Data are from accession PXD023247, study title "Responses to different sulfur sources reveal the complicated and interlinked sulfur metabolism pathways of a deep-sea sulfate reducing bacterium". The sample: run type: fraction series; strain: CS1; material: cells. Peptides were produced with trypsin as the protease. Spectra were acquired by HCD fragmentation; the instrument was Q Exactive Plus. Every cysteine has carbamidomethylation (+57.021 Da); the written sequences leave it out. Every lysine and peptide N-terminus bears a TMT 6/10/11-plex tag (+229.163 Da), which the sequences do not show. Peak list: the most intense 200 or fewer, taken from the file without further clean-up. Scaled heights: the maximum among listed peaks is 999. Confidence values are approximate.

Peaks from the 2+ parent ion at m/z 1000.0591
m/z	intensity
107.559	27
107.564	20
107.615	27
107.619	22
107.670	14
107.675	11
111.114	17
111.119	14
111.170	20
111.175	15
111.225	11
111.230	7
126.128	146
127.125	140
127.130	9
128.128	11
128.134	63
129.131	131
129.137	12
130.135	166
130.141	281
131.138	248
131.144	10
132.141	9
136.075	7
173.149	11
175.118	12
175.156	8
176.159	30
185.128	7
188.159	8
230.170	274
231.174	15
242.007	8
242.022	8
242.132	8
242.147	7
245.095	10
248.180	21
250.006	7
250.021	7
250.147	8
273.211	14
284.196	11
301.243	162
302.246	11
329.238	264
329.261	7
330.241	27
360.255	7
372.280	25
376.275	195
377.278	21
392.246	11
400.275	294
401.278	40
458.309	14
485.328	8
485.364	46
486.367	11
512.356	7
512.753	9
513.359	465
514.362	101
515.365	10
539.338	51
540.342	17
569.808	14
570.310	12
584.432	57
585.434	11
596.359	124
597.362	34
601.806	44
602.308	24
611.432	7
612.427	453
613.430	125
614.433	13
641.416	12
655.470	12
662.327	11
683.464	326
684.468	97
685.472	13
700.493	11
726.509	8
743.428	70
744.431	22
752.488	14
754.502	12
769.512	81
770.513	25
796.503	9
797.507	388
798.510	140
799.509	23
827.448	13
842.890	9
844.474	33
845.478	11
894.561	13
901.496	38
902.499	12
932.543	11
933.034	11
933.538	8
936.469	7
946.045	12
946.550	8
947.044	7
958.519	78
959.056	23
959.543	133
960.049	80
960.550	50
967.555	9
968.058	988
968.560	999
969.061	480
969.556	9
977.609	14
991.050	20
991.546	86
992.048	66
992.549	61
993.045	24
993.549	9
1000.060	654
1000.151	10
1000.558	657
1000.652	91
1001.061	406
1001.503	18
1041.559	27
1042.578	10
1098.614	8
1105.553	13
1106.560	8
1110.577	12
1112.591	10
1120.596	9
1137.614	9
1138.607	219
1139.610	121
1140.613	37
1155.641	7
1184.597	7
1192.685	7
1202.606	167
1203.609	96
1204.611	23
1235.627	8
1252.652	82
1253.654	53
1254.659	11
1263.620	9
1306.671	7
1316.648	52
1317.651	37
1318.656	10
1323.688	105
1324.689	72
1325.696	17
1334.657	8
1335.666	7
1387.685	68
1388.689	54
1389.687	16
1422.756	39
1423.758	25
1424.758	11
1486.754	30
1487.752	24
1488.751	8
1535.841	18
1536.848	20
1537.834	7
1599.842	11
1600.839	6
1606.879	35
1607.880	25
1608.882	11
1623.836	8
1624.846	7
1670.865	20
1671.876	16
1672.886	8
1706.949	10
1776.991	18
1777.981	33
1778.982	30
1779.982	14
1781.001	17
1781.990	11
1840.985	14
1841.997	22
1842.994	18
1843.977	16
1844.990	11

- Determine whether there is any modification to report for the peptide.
  Yes, as follows: oxidation on M8.

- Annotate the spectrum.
  - 126.128: reporter
- 127.125: reporter
- 127.130: reporter
- 128.128: reporter
- 128.134: reporter
- 129.131: reporter
- 129.137: reporter
- 130.135: reporter
- 130.141: reporter
- 131.138: reporter
- 131.144: reporter
- 132.141: reporter M+1
- 136.075: imm Y
- 185.128: int. AL
- 230.170: intact tag
- 231.174: intact tag M+1
- 245.095: int. PM[Oxidation]
- 284.196: int. ALV
- 301.243: a1+
- 302.246: a1+ M+1
- 329.238: b1+
- 330.241: b1+ M+1
- 372.280: a2+
- 376.275: y1+
- 377.278: y1+ M+1
- 400.275: b2+
- 401.278: b2+ M+1
- 485.364: a3+
- 486.367: a3+ M+1
- 513.359: b3+
- 514.362: b3+ M+1
- 515.365: b3+ M+2
- 539.338: y2+
- 540.342: y2+ M+1
- 569.808: y9-CH4SO++
- 570.310: y9-CH4SO++ M+1
- 584.432: a4+
- 585.434: a4+ M+1
- 596.359: y3+
- 597.362: y3+ M+1
- 601.806: y9++
- 602.308: y9++ M+1
- 612.427: b4+
- 613.430: b4+ M+1
- 614.433: b4+ M+2
- 655.470: a5+
- 683.464: b5+
- 684.468: b5+ M+1
- 685.472: b5+ M+2
- 743.428: y4+
- 744.431: y4+ M+1
- 769.512: a6+
- 770.513: a6+ M+1
- 797.507: b6+
- 798.510: b6+ M+1
- 799.509: b6+ M+2
- 827.448: y5-NH3+
- 844.474: y5+
- 845.478: y5+ M+1
- 894.561: b7+
- 901.496: y6+
- 902.499: y6+ M+1
- 958.519: y7+
- 968.058: precursor-CH4SO++
- 968.560: precursor-CH4SO++ M+1
- 969.061: precursor-CH4SO++ M+2
- 969.556: precursor-CH4SO++ M+3
- 991.050: precursor-H2O++
- 991.546: precursor-NH3++
- 992.048: precursor-NH3++ M+1
- 992.549: precursor-NH3++ M+2
- 993.045: precursor-NH3++ M+3
- 1000.060: precursor++
- 1000.558: precursor++ M+1
- 1001.061: precursor++ M+2
- 1041.559: y8-CH4SO+
- 1098.614: b9+
- 1105.553: y8+
- 1106.560: y8+ M+1
- 1138.607: b10-NH3+
- 1139.610: b10-NH3+ M+1
- 1140.613: b10-NH3+ M+2
- 1155.641: b10+
- 1184.597: y9-H2O+
- 1192.685: b11-CH4SO+
- 1202.606: y9+
- 1203.609: y9+ M+1
- 1204.611: y9+ M+2
- 1252.652: y10-CH4SO+
- 1253.654: y10-CH4SO+ M+1
- 1254.659: y10-CH4SO+ M+2
- 1316.648: y10+
- 1317.651: y10+ M+1
- 1318.656: y10+ M+2
- 1323.688: y11-CH4SO+
- 1324.689: y11-CH4SO+ M+1
- 1325.696: y11-CH4SO+ M+2
- 1387.685: y11+
- 1388.689: y11+ M+1
- 1389.687: y11+ M+2
- 1422.756: y12-CH4SO+
- 1423.758: y12-CH4SO+ M+1
- 1424.758: y12-CH4SO+ M+2
- 1486.754: y12+
- 1487.752: y12+ M+1
- 1488.751: y12+ M+2
- 1535.841: y13-CH4SO+
- 1536.848: y13-CH4SO+ M+1
- 1599.842: y13+
- 1600.839: y13+ M+1
- 1606.879: y14-CH4SO+
- 1607.880: y14-CH4SO+ M+1
- 1608.882: y14-CH4SO+ M+2
- 1623.836: b14+
- 1624.846: b14+ M+1
- 1670.865: y14+
- 1671.876: y14+ M+1
- 1672.886: y14+ M+2

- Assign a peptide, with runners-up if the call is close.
  - VALVANPM[Oxidation]GGTFGYK 99%

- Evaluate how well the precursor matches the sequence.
  The theoretical m/z is 1000.0580, which gives an error of +1.1 ppm.